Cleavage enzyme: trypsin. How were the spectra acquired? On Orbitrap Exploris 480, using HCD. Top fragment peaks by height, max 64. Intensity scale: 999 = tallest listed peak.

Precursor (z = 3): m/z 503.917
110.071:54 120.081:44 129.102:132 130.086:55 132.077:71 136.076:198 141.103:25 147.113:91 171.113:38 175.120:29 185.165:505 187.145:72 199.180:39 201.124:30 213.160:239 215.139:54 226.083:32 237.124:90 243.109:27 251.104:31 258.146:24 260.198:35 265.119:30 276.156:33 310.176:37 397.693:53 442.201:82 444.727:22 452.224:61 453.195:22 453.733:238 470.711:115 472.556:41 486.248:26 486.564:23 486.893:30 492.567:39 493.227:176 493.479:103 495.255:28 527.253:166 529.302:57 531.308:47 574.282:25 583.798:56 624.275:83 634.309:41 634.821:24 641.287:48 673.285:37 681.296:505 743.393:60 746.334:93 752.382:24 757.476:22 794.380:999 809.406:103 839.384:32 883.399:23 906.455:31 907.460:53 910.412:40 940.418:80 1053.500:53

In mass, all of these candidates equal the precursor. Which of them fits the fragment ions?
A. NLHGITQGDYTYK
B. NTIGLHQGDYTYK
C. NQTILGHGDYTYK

Final answer: C, NQTILGHGDYTYK. Counting the matched b and y ions gives 4 for A, 4 for B and 12 for C.

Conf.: almost certain, 99%
Annotation: imm. H = 110.071; y1-H2O = 129.102; y1-NH3 = 130.086; imm. Y = 136.076; y1 = 147.113; b2-NH3 = 226.083; b2 = 243.109; y2 = 310.176; y7²⁺ = 442.201; y8²⁺ = 470.711; y9²⁺ = 527.253; y4 = 574.282; y10²⁺ = 583.798; y6 = 746.334; y7 = 883.399; y8 = 940.418; y9 = 1053.500